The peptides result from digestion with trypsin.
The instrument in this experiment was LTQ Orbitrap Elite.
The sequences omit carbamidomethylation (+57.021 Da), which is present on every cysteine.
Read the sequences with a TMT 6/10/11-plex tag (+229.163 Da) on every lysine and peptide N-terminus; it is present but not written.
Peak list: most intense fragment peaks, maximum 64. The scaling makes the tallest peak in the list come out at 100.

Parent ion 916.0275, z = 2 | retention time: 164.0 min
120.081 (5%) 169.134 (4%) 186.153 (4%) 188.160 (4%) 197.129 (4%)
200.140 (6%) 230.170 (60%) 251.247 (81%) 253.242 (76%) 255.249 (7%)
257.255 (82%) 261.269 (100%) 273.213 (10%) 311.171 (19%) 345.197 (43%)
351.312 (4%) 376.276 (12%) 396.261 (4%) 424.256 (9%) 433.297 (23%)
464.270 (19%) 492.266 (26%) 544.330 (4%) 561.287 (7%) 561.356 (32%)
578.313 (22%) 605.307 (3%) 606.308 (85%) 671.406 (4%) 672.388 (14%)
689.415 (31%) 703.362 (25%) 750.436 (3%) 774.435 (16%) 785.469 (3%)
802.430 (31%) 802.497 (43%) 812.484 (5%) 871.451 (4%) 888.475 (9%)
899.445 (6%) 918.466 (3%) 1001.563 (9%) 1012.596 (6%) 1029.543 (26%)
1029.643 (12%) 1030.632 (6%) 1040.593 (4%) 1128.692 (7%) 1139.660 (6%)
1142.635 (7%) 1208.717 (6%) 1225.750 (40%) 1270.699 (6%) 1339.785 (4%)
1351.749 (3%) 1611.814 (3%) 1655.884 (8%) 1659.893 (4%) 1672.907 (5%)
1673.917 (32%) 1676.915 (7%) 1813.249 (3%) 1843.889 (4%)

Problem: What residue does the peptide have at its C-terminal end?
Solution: K, that is, lysine.

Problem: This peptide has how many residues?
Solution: The peptide is 12 residues long.

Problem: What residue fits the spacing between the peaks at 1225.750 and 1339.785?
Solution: The separation is 114.035, consistent with asparagine (N) at residue mass 114.043.

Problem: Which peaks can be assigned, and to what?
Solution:
| m/z | ion |
|---|---|
| 376.276 | y1 |
| 433.297 | y2 |
| 561.356 | y3 |
| 689.415 | y4 |
| 802.497 | y5 |
| 1128.692 | y8 |
| 1225.750 | y9 |
| 1339.785 | y10 |
| 345.197 | b1 |
| 492.266 | b2 |
| 606.308 | b3 |
| 703.362 | b4 |
| 802.430 | b5 |
| 1142.635 | b8 |
| 1270.699 | b9 |
| 544.330 | y3-NH3 |
| 671.406 | y4-H2O |
| 672.388 | y4-NH3 |
| 785.469 | y5-NH3 |
| 1012.596 | y7-NH3 |
| 1208.717 | y9-NH3 |
| 899.445 | b6-NH3 |
| 464.270 | a2 |
| 578.313 | a3 |
| 774.435 | a5 |
| 169.134 | int. PV-CO |
| 197.129 | int. PV |
| 311.171 | int. NPV |
| 424.256 | int. PVNI |
| 120.081 | imm F |
| 230.170 | whole tag |

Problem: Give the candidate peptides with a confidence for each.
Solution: DFNPVNILQQGK
Reliability: 0.99

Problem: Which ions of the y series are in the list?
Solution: y1, y2, y3, y4, y5, y8, y9 and y10.